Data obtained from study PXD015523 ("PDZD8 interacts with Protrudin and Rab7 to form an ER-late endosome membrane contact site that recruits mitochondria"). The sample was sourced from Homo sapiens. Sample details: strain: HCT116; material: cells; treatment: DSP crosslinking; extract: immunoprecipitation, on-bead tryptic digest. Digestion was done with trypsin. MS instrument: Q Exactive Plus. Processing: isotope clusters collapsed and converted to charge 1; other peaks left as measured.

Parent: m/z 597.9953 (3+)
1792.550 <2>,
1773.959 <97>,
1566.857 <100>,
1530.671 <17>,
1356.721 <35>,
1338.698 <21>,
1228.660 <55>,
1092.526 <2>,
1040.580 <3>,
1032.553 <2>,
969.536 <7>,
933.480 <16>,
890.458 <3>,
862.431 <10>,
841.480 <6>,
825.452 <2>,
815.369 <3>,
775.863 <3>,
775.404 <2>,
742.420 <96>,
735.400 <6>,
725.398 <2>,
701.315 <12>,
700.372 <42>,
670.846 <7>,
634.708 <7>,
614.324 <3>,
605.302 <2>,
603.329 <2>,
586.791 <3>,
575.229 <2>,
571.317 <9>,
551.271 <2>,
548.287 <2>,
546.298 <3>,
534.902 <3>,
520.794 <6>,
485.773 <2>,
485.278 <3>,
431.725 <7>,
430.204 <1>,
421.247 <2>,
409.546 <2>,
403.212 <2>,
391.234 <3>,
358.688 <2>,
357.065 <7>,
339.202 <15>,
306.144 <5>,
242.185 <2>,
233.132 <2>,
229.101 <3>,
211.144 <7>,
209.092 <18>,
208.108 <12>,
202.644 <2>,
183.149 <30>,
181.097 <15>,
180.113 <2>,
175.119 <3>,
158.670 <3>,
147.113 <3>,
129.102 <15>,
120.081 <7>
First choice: QPPIQSTAGAVPVRNEK (99%)
Modifications: none
Calculated mass: 1790.9639 Da
Precursor error: +0.1 ppm
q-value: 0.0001
Protein's organism: Homo sapiens
Observed mass: 1790.964 Da
Peak assignments: 147.113 [y1], 546.298 [y4], 742.420 [y6], 841.480 [y7], 421.247 [y7(2+)], 969.536 [y9], 485.278 [y9(2+)], 1040.580 [y10], 520.794 [y10(2+)], 571.317 [y11(2+)], 1228.660 [y12], 1356.721 [y13], 735.400 [y14(2+)], 1566.857 [y15], 129.102 [y1-18], 725.398 [y6-17], 1338.698 [y13-18], 208.108 [b2-18], 209.092 [b2-17], 306.144 [b3-17], 862.431 [b9-18], 933.480 [b10-18], 1032.553 [b11-18], 183.149 [internal PI-28], 211.144 [internal PI], 339.202 [internal PIQ]